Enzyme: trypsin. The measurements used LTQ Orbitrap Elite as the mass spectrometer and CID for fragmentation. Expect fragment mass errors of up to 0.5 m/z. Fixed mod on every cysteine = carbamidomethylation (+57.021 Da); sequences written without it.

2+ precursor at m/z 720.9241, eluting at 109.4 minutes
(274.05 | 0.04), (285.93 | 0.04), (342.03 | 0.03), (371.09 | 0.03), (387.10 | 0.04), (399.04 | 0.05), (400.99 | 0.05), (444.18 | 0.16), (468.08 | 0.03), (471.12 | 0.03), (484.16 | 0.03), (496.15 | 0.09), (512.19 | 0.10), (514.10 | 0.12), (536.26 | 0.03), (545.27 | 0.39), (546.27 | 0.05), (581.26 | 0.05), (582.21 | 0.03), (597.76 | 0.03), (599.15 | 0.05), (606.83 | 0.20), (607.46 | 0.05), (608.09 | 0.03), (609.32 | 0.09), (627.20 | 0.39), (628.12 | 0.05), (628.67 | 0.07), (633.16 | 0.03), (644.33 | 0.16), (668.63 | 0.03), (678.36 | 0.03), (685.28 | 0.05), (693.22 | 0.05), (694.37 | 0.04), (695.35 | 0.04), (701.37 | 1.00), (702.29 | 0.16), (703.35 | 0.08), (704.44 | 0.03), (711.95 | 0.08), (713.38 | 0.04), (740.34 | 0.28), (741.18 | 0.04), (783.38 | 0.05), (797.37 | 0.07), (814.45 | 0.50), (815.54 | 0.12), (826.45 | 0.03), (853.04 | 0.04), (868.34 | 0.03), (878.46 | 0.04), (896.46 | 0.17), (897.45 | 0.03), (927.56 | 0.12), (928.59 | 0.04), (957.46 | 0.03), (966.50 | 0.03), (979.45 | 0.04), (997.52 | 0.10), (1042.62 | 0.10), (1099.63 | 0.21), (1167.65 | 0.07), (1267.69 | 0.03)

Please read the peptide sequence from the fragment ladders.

Precursor m/z 720.9241 at 2+ works out to 1439.834 Da neutral mass.

The y ladder begins at 19.018 (water plus a proton) and is read from the C-terminus:
y2 274.05: +255.03 = perhaps R + V (order unknown)
y3 387.10: +113.05 = L/I
y4 444.18: +57.08 = G
y5 545.27: +101.09 = T
y6 644.33: +99.06 = V
y7 701.37: +57.04 = G
y8 814.45: +113.08 = L/I
y9 927.56: +113.11 = L/I
y10 1042.62: +115.06 = D
y11 1099.63: +57.01 = G
How far from the last y ion to MH+? 341.21 = residues left unassigned

In the b series, reading runs from the N-terminus and begins at a proton (1.007):
b? 514.10: +513.09 = residues left unassigned
b? 627.20: +113.10 = L/I
b? 740.34: +113.14 = L/I
b? 797.37: +57.03 = G
b? 896.46: +99.09 = V
b? 997.52: +101.06 = T
b? 1167.65: +170.13 = perhaps A + V, or G + L/I (order unknown)
Difference between MH+ less water and the last b ion: 255.18 = perhaps R + V (order unknown)

Result: [gap 341.21]GDLLGVTGL[gap 255.03], incomplete where a mass is shown. Mass does not tell L from I, so L stands for either.

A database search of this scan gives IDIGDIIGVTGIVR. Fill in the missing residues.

IDI weighs 341.195, for the gap of 341.21.
VR weighs 255.170, for the gap of 255.03.
Whole peptide: calculated 1439.835 Da, measured 1439.834.

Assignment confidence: 99%
Peaks accounted for: 274.05 = y2, 371.09 = a4, 387.10 = y3, 444.18 = y4, 496.15 = b5-H2O, 514.10 = b5, 545.27 = y5, 546.27 = y5+i, 606.83 = y12^2, 609.32 = b6-H2O, 627.20 = b6, 628.12 = b6+i, 644.33 = y6, 701.37 = y7, 702.29 = y7+i, 711.95 = p-H2O^2, 740.34 = b7, 741.18 = b7+i, 797.37 = b8, 814.45 = y8, 815.54 = y8+i, 878.46 = b9-H2O, 896.46 = b9, 897.45 = b9+i, 927.56 = y9, 928.59 = y9+i, 979.45 = b10-H2O, 997.52 = b10, 1042.62 = y10, 1099.63 = y11, 1167.65 = b12